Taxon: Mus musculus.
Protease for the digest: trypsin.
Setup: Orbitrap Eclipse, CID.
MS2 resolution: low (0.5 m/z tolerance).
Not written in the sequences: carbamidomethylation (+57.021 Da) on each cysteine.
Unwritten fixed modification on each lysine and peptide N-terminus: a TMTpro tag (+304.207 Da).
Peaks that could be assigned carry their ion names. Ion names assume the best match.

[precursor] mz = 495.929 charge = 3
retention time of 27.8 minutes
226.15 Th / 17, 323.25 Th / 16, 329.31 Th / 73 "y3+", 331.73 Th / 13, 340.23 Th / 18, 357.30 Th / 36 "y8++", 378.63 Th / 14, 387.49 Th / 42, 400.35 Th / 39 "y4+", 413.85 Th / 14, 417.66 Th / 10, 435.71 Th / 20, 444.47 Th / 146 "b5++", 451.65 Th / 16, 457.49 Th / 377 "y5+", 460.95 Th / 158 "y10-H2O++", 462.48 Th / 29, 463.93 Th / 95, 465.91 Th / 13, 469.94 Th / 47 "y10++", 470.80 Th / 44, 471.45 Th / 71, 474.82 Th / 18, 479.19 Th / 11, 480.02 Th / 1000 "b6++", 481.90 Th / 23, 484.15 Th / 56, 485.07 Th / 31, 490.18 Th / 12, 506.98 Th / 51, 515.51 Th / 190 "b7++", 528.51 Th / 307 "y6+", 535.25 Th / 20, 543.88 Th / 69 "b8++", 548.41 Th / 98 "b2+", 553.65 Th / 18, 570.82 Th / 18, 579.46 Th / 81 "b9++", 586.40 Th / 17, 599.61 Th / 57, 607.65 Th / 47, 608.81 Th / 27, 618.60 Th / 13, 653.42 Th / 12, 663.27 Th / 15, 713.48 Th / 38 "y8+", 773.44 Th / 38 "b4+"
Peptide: NEPQNAAGAPGR, probability 0.99
Modified residues: only the fixed ones
Calculated mass: 1484.7656 Da
Share of listed intensity explained: 75%
Backbone bonds with an ion: 7 of 11
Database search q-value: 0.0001
Source protein: Ras-related protein Rab-5C (Rab5c, P35278)
Observed mass: 1484.765 Da
Stretches of unproven order: N1-E2, P3-Q4, P10-R12